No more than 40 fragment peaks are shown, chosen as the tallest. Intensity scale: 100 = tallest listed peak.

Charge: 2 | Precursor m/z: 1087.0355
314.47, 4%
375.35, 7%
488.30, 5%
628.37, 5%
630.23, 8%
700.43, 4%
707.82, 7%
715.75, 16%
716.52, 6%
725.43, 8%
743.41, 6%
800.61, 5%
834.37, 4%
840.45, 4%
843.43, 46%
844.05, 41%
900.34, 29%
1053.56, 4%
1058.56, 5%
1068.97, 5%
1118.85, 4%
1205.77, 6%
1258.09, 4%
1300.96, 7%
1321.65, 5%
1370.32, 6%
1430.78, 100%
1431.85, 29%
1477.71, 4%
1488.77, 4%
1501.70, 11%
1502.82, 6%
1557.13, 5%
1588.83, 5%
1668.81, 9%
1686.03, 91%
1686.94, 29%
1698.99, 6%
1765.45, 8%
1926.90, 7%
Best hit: MGWLPSAPQFEDNPLEITK (45%) / MGWLPSAPQFEENPLEVTK (40%)
Measured neutral mass: 2172.056 Da
Ion assignments for the leading candidate:
* 375.35 = b3+
* 488.30 = b4+
* 700.43 = y6+
* 715.75 = y12++
* 725.43 = b7-H2O+
* 743.41 = b7+
* 840.45 = b8+
* 843.43 = y15++
* 900.34 = y16++
* 1058.56 = y9+
* 1205.77 = y10+
* 1430.78 = y12+
* 1431.85 = y12+ 13C
* 1501.70 = y13+
* 1502.82 = y13+ 13C
* 1588.83 = y14+
* 1668.81 = y15-NH3+
* 1686.03 = y15+
* 1686.94 = y15+ 13C

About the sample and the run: The study covers Bathymodiolus thermophilus and Bathymodiolus azoricus. Experimental condition: material: gill tissue. The digest was prepared with trypsin. Fragment masses are of low resolution, good to about 0.5 m/z.